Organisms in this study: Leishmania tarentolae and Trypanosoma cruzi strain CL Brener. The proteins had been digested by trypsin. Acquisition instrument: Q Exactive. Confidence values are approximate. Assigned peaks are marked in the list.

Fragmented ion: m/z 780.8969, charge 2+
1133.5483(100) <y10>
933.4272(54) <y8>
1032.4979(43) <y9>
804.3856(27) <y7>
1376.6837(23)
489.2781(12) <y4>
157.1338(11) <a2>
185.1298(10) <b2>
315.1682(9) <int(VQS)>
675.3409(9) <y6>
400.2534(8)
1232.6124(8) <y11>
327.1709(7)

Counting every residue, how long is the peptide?
The peptide has 15 residues.

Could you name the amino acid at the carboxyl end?
R, that is, arginine.

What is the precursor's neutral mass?
Neutral mass: 1559.779 Da; formula: (m/z − 1.00728) × 2.

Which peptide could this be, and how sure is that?
* IASGVTVEEADVQSR, very high, 99%

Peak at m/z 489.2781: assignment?
For m/z 489.2781, the assignment is y4: the last 4 residues (VQSR), charge 1+.

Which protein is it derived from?
A-kinase anchor protein 7-like phosphoesterase domain-containing protein (Tc00.1047053509161.50, Q4DBB7, Trypanosoma cruzi), residues 29 to 43.